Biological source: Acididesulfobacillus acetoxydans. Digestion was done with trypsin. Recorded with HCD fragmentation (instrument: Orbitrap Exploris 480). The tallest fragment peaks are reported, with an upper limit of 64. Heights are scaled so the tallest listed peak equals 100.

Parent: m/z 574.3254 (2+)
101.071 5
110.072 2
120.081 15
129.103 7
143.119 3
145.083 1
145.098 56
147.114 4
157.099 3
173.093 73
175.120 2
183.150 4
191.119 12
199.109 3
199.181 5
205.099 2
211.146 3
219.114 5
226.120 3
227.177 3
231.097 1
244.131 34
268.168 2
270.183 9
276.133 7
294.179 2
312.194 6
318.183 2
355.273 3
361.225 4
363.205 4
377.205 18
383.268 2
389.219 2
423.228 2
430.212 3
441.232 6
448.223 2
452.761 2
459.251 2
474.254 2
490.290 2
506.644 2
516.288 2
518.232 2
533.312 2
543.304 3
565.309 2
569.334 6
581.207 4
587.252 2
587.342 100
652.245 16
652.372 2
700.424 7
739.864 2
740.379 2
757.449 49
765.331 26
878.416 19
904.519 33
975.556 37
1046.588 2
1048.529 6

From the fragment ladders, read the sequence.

Precursor record: m/z 574.3254 | charge 2+ | neutral mass 1146.636 Da.

y ladder from the C-terminus, baseline water + proton = 19.018:
y1 147.114: +128.096 = K
y3 377.205: +230.091 = a mass that would fit E + T, or M + V
y4 490.290: +113.085 = L/I
y5 587.342: +97.052 = P
y6 700.424: +113.082 = L/I
y7 757.449: +57.025 = G
y8 904.519: +147.070 = F
y9 975.556: +71.037 = A
y10 1046.588: +71.032 = A
Subtracting the last y ion from MH+: 101.06 = T

b ions: N-terminus first, starting mass one proton (1.007):
b2 173.093: +172.086 = a mass that would fit A + T
b3 244.131: +71.038 = A
b5 448.223: +204.092 = a mass that would fit F + G

From these steps alone: TAAFGLPL(230.091 Da)K. L stands for leucine or isoleucine, which have the same mass.

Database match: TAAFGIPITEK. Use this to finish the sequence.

230.091 = TE (calculated 230.090)
Its calculated mass is 1146.628 Da, and the precursor gives 1146.636.

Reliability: 99%
Interpreted peaks: 120.08 [immonium F], 129.10 [y1-18], 145.10 [a2], 147.11 [y1], 173.09 [b2], 183.15 [internal IP-28], 191.12 [internal AF-28], 205.10 [internal FG], 211.15 [internal IP], 219.11 [internal AF], 226.12 [b3-18], 231.10 [internal TE], 244.13 [b3], 268.17 [internal GIP], 312.19 [internal PIT], 318.18 [internal FGI], 377.21 [y3], 389.22 [internal AFGI], 430.21 [b5-18], 448.22 [b5], 452.76 [y8^2+], 490.29 [y4], 569.33 [y5-18], 587.34 [y5], 700.42 [y6], 757.45 [y7], 904.52 [y8], 975.56 [y9], 1046.59 [y10]